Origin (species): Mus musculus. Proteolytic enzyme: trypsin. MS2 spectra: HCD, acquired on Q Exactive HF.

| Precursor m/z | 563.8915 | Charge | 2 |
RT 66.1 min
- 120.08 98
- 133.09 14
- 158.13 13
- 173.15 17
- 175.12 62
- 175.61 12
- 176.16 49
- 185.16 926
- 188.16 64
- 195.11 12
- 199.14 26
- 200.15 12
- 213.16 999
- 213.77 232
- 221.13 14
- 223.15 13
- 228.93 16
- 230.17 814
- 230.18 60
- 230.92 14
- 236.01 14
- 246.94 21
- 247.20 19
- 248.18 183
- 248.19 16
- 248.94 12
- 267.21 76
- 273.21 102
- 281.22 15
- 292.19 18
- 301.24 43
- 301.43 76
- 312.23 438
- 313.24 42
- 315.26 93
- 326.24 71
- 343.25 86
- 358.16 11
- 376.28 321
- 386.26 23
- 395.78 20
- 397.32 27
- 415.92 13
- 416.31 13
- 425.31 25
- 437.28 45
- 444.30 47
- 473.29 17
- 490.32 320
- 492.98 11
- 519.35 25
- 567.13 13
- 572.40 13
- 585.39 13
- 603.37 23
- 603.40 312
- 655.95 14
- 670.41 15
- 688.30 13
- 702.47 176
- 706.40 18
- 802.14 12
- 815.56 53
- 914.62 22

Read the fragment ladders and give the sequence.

Converting the precursor at m/z 563.8915 (2+) to neutral mass gives 1125.768 Da.

y ladder, starting at 19.018 for water plus a proton, read from the C-terminus:
y1 376.28: +357.26 = K(+229.16)
y2 490.32: +114.04 = N
y3 603.40: +113.08 = L/I
y4 702.47: +99.07 = V
y5 815.56: +113.09 = L/I
y6 914.62: +99.06 = V
The whole peptide (MH+) lies 212.16 above the last y ion, matching possibly L/I + V

With a proton (1.007) as the starting point, the b ladder from the N-terminus reads:
b2 213.16: +212.15 = possibly L/I + V
b3 312.23: +99.07 = V
b4 425.31: +113.08 = L/I

Putting the steps together: [212.15 Da]VLVLNK[+229.1629]. This is not a full sequence. L stands for leucine or isoleucine, which have the same mass.

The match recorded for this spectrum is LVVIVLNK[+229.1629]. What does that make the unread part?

LV accounts for the 212.15 gap (calc. 212.152).
The peptide's calculated mass is 1125.769 Da.

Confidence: very high
Interpreted peaks: 185.16: a2, 199.14: internal-VV, 213.16: b2, 230.17: cleaved tag, 312.23: b3, 326.24: internal-IVL, 376.28: y1, 397.32: a4, 425.31: b4, 473.29: y2-NH3, 490.32: y2, 585.39: y3-H2O, 603.40: y3, 702.47: y4, 815.56: y5, 914.62: y6